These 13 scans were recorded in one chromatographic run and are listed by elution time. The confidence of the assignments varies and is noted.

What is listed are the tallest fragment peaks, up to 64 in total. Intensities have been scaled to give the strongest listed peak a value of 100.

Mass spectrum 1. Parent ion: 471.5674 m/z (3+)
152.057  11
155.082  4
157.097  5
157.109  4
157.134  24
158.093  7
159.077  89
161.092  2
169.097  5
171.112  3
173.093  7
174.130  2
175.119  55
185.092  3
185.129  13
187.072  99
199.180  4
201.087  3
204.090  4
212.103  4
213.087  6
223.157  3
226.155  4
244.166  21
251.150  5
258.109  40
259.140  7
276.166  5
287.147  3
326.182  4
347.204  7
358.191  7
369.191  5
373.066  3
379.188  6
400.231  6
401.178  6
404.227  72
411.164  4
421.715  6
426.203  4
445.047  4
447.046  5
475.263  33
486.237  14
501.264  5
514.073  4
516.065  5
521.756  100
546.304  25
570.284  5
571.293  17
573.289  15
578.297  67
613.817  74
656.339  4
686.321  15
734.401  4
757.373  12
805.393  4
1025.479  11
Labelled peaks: 155.08: int. GP, 157.11: y1-18, 157.13: int. AI-28, 158.09: y1-17, 159.08: a2, 169.10: int. PA, 173.09: int. AE-28, 175.12: y1, 185.13: int. AI, 187.07: b2, 201.09: int. AE, 258.11: b3, 326.18: y3-17, 400.23: y4, 401.18: int. ERD, 421.72: y8^2, 486.24: y9^2, 521.76: y10^2, 571.29: y6, 578.30: y11^2, 613.82: y12^2, 686.32: y7, 1025.48: y10-17
Leading candidate: DAAIAERDGNGPAR
Reliability: almost certain
Modifications: none | Chemical formula: C56H93N21O22 | Neutral mass: 1411.680 Da

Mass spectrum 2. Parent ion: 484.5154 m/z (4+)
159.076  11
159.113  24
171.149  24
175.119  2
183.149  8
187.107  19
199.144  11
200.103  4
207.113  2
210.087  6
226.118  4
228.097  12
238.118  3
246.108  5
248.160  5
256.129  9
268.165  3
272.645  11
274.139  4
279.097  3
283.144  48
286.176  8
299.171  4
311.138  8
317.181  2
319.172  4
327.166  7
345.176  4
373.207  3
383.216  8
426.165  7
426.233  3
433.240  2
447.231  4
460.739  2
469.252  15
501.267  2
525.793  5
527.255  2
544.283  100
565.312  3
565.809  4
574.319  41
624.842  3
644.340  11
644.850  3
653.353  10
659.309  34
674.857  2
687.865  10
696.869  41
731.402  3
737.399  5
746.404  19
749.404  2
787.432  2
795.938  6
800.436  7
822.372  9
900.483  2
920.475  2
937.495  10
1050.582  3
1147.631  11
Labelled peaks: 159.08: b2, 159.11: int. SV-28, 171.15: int. VV-28, 187.11: int. SV, 199.14: int. VV, 228.10: b3-18, 238.12: int. GTP-18, 246.11: b3, 248.16: y2, 256.13: int. GTP, 268.17: int. SVV-18, 274.14: int. SSV, 286.18: int. SVV, 317.18: a4, 327.17: b4-18, 345.18: b4, 373.21: int. SSVV, 383.22: y10^3, 426.23: b5-18, 433.24: y4, 460.74: y8-17^2, 469.25: y8^2, 525.79: y9^2, 565.31: y10-18^2, 565.81: y10-17^2, 574.32: y10^2, 624.84: y11^2, 644.34: y6, 653.35: y12^2, 687.87: y13-18^2, 696.87: y13^2, 737.40: y14-18^2, 746.40: y14^2, 795.94: y15^2, 800.44: y7, 920.48: y8-17, 937.50: y8, 1050.58: y9, 1147.63: y10
Leading candidate: ASSVVVSGTPIHRPNGQTK
Reliability: almost certain
Modifications: none | Chemical formula: C82H139N27O27 | Neutral mass: 1934.032 Da

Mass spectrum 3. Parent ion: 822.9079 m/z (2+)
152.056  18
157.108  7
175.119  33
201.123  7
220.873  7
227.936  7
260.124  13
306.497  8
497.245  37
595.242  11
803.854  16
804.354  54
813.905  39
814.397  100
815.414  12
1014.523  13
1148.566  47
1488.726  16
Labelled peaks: 157.11: y1-18, 175.12: y1, 201.12: int. TV, 497.25: b4, 813.91: prec-18^2, 814.40: prec-17^2, 1148.57: y10, 1488.73: y13
Leading candidate: RPQDTQEATVLAC(+57.02)R
Reliability: about even
Neutral mass: 1643.801 Da

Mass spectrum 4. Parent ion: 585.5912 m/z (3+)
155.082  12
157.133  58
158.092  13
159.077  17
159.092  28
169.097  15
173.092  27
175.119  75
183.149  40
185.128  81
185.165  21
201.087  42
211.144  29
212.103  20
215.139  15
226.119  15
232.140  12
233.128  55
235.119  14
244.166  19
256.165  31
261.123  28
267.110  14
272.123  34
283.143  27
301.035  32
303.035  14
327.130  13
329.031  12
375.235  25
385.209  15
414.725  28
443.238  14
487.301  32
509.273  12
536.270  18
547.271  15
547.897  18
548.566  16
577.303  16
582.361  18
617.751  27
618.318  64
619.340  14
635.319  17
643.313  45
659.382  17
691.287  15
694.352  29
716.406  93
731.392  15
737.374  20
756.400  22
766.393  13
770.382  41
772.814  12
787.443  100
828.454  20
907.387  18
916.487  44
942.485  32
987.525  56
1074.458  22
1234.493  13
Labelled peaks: 159.09: y3-18^2, 183.15: a2, 211.14: b2, 536.27: y5, 547.90: y14^3, 617.75: y11^2, 691.29: y12^2, 770.38: y7, 772.81: y13^2, 1074.46: y10, 1234.49: y11
Leading candidate: LPYFC(+57.02)SGC(+57.02)PHNSSTK
Reliability: highly likely
Modifications: carbamidomethylation on C5 and carbamidomethylation on C8 | Chemical formula: C75H111N21O24S2 | Neutral mass: 1753.752 Da
Further peaks fit a co-eluting peptide: QTWIAENPGR/2 at m/z 586.30, with 175.12: y1, 232.14: y2, 443.24: y4, 643.31: y6, 756.40: y7, 942.49: y8

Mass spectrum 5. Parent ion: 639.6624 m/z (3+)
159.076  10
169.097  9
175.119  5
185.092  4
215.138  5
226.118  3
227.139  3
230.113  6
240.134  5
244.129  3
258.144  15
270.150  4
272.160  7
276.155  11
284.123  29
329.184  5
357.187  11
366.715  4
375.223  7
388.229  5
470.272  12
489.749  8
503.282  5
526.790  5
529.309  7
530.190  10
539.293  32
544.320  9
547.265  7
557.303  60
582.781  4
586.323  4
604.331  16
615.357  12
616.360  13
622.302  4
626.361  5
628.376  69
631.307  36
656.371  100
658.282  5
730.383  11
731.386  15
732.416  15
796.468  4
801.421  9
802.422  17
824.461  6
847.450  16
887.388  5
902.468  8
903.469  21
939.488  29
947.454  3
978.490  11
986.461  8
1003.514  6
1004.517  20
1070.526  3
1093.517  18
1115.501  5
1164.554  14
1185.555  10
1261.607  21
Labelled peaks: 169.10: int. PA, 230.11: int. TQ, 244.13: int. DK, 258.14: y2-18, 270.15: b5-18^2, 276.16: y2, 284.12: int. PAD, 329.18: int. TQV, 357.19: b3, 366.72: y6^2, 375.22: y3, 470.27: b4, 489.75: y8^2, 503.28: y4, 529.31: a5, 530.19: int. PADMD, 539.29: b5-18, 547.27: y9^2, 557.30: b5, 582.78: y10^2, 586.32: y5-18, 604.33: y5, 622.30: y11-18^2, 628.38: a6, 631.31: y11^2, 656.37: b6, 658.28: int. PADMDK, 796.47: a8, 824.46: b8, 847.45: y7, 939.49: b9, 978.49: y8, 1070.53: b10, 1093.52: y9, 1164.55: y10, 1185.56: b11, 1261.61: y11
Leading candidate: RAEISVPADMDKTQVEK
Reliability: almost certain
Modifications: none | Chemical formula: C80H137N23O29S | Neutral mass: 1915.965 Da

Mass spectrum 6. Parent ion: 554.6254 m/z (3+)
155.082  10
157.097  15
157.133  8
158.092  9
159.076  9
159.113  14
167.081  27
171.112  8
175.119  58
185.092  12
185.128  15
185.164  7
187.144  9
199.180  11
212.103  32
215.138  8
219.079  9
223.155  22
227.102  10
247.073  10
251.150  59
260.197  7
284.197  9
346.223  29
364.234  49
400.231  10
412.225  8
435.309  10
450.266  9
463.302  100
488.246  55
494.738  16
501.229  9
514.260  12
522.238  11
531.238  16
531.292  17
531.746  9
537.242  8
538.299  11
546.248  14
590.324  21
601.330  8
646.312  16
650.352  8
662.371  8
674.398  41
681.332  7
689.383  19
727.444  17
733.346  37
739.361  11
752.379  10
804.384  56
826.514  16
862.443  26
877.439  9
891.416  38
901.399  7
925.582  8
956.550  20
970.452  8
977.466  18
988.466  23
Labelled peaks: 157.10: int. PS-28, 158.09: y1-17, 159.08: int. SA, 167.08: int. PS-18, 175.12: y1, 185.09: int. PS, 212.10: int. PN, 223.16: a2, 251.15: b2, 346.22: b3-18, 364.23: b3, 435.31: a4, 463.30: b4, 494.74: y9^2, 514.26: y4-17, 531.29: y4, 646.31: y5, 674.40: b6, 733.35: y6, 804.38: y7, 891.42: y8, 970.45: y9-18, 988.47: y9
Leading candidate: HLIVPNPSASDQLDR
Reliability: almost certain
Modifications: none | Chemical formula: C71H116N22O24 | Neutral mass: 1660.854 Da
Further peaks fit a co-eluting peptide: MDGGFIPSER/2 at m/z 554.76, with 247.07: b2, 488.25: y4, 601.33: y5, 862.44: y8, 977.47: y9

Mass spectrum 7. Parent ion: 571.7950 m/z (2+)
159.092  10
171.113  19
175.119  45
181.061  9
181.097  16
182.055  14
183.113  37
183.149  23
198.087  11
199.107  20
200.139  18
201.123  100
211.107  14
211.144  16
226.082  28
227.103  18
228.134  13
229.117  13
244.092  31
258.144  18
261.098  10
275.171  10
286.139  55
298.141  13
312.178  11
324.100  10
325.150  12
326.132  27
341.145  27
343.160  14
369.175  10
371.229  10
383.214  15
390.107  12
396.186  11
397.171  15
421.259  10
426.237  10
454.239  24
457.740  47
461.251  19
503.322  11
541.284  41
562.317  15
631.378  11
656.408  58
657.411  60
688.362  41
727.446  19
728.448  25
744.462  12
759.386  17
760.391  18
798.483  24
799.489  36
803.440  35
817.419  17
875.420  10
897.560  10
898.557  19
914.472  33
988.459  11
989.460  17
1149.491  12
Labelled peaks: 159.09: Imm-W, 201.12: a2, 211.11: b2-18, 229.12: b2, 258.14: y2-17, 275.17: y2, 341.15: int. PEN, 457.74: y7^2, 461.25: y3, 817.42: y6, 914.47: y7
Leading candidate: EVPENLWQK
Reliability: highly likely
Modifications: none | Chemical formula: C52H79N13O16 | Neutral mass: 1141.575 Da
Further peaks fit a co-eluting peptide: LGDIYC(+57.02)NDAFSAAHR/3 at m/z 570.59, with 171.11: b2, 175.12: y1, 286.14: b3, 312.18: y2, 383.21: y3, 541.28: y5, 759.39: y7, 988.46: y9

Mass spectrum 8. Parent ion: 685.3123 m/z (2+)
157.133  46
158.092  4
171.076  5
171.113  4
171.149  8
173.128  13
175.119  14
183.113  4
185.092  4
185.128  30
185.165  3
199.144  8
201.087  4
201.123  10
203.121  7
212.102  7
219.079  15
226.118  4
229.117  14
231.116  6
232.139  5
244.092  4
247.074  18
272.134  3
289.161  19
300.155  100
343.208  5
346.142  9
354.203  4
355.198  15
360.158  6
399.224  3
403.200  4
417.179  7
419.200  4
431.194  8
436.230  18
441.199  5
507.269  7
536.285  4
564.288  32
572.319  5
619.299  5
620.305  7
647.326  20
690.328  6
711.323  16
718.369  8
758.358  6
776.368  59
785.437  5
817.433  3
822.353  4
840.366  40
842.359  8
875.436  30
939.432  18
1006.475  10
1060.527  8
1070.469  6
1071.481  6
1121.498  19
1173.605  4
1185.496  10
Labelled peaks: 157.13: a2, 158.09: y1-17, 175.12: y1, 185.13: b2, 201.12: int. LD-28, 203.12: int. MV-28, 219.08: int. DM-28, 229.12: int. LD, 231.12: int. MV, 232.14: y2, 247.07: int. DM, 272.13: y3-17, 289.16: y3, 300.16: b3, 346.14: int. DMV, 360.16: int. LDM, 403.20: a4, 419.20: y4-17, 431.19: b4, 436.23: y4, 507.27: y5, 564.29: y6, 647.33: y7-64, 711.32: y7, 776.37: y8-64, 822.35: y8-18, 840.37: y8, 875.44: y9-64, 939.43: y9, 1006.48: y10-64, 1070.47: y10, 1071.48: y10 M+1, 1121.50: y11-64, 1185.50: y11
Leading candidate: ALDMVEM(+15.99)GAFGGR
Reliability: almost certain
Modifications: oxidation on M7 | Chemical formula: C57H92N16O19S2 | Neutral mass: 1368.610 Da

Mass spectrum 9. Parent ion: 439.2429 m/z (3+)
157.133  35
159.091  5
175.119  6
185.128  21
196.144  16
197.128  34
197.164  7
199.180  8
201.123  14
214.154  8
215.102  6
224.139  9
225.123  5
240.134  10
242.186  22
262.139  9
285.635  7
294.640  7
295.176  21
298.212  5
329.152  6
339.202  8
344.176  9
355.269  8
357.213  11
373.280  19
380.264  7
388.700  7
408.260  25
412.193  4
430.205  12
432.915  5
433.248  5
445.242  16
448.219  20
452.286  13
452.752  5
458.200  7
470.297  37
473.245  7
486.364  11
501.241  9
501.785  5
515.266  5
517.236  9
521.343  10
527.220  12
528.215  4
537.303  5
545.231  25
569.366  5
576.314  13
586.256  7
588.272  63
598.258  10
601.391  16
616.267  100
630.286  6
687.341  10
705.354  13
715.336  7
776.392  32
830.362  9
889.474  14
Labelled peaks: 355.27: y3-18, 357.21: int. DLK, 373.28: y3, 430.21: a4, 458.20: b4, 470.30: int. DLKL, 486.36: y4, 517.24: a5, 527.22: b5-18, 545.23: b5, 588.27: a6, 598.26: b6-18, 601.39: y5, 616.27: b6, 687.34: a7, 715.34: b7, 830.36: b8
Leading candidate: DGRESAVDLKLL
Reliability: almost certain
Modifications: none | Chemical formula: C56H98N16O20 | Neutral mass: 1314.707 Da
Further peaks fit a co-eluting peptide: QLALLAEKWDK/3 at m/z 438.92, with 262.14: y2, 448.22: y3, 576.31: y4, 705.35: y5, 776.39: y6, 889.47: y7

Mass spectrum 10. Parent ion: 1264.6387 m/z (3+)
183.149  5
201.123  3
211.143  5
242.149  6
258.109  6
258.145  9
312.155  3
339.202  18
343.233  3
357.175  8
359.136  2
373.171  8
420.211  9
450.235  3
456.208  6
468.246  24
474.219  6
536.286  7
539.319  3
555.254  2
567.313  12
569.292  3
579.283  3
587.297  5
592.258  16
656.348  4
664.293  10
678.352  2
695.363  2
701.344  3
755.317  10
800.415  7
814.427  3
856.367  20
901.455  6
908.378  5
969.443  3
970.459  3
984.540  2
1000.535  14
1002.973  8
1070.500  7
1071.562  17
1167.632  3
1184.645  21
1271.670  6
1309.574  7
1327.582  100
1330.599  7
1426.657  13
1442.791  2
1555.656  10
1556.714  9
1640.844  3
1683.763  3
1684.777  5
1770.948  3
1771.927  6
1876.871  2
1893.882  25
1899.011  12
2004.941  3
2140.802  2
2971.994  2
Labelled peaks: 183.15: int. PL-28, 201.12: b2, 211.14: int. PL, 242.15: int. IQ, 258.11: int. QE, 258.15: b3, 339.20: int. IQP, 357.18: int. QEV, 359.14: int. PC(+57.02)T, 373.17: int. SGLD, 420.21: y4, 468.25: int. PLQE, 536.29: b11^2, 539.32: b6-17, 567.31: int. PLQEV, 592.26: y6, 656.35: b14-17^2, 664.29: y12^2, 755.32: y7, 800.42: b8, 856.37: y8, 901.46: b9, 969.44: y9, 1000.54: b10, 1002.97: y18-17^2, 1070.50: y10, 1071.56: b11, 1167.63: b12-17, 1184.65: b12, 1271.67: b13, 1309.57: y12-18, 1327.58: y12, 1426.66: y13, 1640.84: b17-17, 1683.76: y15, 1684.78: y15 M+1, 1770.95: b18, 1876.87: y17-17, 1893.88: y17, 1899.01: b19, 2004.94: y18-17
Leading candidate: SLGLKGDETVAISGLDTIQPLQEVPC(+57.02)TITYGDGSEK
Reliability: almost certain
Modifications: carbamidomethylation on C26 | Chemical formula: C163H267N41O60S | Neutral mass: 3790.894 Da

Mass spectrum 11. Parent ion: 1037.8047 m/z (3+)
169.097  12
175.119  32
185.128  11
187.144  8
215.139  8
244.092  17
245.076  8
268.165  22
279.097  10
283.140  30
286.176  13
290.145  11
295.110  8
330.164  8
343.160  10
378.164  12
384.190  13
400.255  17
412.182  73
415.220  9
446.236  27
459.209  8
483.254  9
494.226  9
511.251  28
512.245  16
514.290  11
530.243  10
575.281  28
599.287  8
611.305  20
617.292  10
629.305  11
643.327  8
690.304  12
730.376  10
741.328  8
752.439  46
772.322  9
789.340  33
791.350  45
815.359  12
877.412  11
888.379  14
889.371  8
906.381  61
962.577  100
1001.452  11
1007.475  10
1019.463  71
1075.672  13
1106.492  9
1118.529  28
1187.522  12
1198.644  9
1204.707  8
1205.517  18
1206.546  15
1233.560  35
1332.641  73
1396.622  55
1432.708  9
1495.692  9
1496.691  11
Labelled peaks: 169.10: int. PA, 175.12: y1, 187.14: int. TL-28, 215.14: int. TL, 244.09: int. NE, 245.08: int. DE, 268.17: b3-18, 279.10: int. YD, 283.14: int. PAN, 286.18: b3, 290.15: y2, 330.16: int. LDT, 343.16: int. NEV, 378.16: int. VYD, 412.18: int. PANE, 415.22: b4, 446.24: y4, 511.25: int. PANEV, 575.28: y5, 599.29: b6-18, 617.29: b6, 690.30: y6, 730.38: b7, 791.35: y7, 877.41: b8, 888.38: y8-18, 906.38: y8, 1001.45: y9-18, 1019.46: y9, 1106.49: b11, 1118.53: y10, 1233.56: y11, 1396.62: y12, 1495.69: y13, 1496.69: y13 M+1
Leading candidate: ATLEMALM(+15.99)GDGVPANEVYDVLDTDEGVDR
Reliability: almost certain
Modifications: oxidation on M8 | Chemical formula: C130H207N33O51S2 | Neutral mass: 3110.392 Da
Further peaks fit a co-eluting peptide: AITIDEVPLDWC(+57.02)FNPGVK/2 at m/z 1037.52, with 185.13: b2, 400.26: y4, 514.29: b5, 643.33: b6, 1007.48: y8, 1332.64: y11

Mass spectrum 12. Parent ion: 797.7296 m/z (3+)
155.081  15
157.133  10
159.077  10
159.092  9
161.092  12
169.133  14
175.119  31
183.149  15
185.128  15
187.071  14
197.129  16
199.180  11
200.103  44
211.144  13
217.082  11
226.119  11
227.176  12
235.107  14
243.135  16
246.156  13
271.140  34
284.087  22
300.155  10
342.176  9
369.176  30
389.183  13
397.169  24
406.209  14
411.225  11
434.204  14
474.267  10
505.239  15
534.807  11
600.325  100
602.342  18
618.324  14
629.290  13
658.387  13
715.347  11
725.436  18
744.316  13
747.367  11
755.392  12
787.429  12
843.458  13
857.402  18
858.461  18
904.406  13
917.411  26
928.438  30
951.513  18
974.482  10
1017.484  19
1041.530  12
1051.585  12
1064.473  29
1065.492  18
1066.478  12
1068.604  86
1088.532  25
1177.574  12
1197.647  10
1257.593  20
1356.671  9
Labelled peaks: 161.09: y2, 200.10: b3, 271.14: b4, 300.16: int. ALD, 406.21: a5, 434.20: b5, 505.24: b6, 618.32: b7, 747.37: b8, 904.41: y8, 1017.48: y9, 1356.67: b14-18
Leading candidate: GAAAYALEQVSELALDRLDEDAA
Reliability: almost certain
Modifications: none | Chemical formula: C102H163N27O39 | Neutral mass: 2390.167 Da
Further peaks fit a co-eluting peptide: LLEGVAGDPVVYLFSDDPAWAR/3 at m/z 797.41, with 175.12: y1, 227.18: b2, 246.16: y2, 600.33: y5, 715.35: y6, 755.39: b8, 917.41: y8, 951.51: b10, 1064.47: y9

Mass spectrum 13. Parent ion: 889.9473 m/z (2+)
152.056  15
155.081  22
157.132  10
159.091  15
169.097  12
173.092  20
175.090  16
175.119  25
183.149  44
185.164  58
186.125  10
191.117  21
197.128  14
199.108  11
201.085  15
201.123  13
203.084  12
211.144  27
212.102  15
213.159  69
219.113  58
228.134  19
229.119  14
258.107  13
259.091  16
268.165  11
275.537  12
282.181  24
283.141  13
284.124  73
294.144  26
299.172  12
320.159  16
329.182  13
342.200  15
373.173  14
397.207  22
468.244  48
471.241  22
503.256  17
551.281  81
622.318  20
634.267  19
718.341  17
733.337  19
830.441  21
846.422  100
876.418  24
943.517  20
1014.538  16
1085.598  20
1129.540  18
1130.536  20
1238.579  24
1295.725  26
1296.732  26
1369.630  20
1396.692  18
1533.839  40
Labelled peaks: 185.16: a2, 213.16: b2, 282.18: int. LPA, 284.12: int. PAD, 294.14: y3, 320.16: int. TAF, 342.20: b3, 397.21: int. DLPA, 468.24: int. PADLA, 471.24: b4, 733.34: b6, 846.42: b7, 1129.54: b10, 1130.54: b10 M+1, 1396.69: b13-18
Leading candidate: VLEEFDLPADLATAFAG
Reliability: highly likely
Modifications: none | Chemical formula: C82H123N17O27 | Neutral mass: 1777.880 Da

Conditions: Organisms in this study: Alteromonas macleodii and Ruegeria pomeroyi DSS-3. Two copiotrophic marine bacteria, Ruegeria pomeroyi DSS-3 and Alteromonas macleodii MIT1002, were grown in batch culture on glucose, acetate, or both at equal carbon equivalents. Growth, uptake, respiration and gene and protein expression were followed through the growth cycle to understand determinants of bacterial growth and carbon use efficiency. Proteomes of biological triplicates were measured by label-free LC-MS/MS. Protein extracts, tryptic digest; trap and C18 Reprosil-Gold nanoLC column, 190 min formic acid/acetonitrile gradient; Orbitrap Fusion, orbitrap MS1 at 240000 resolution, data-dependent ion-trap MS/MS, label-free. Sample conditions: strain: DSS-3; material: cells; medium: acetate. Proteins were subjected to digestion with trypsin. The measurements were made on Orbitrap Fusion.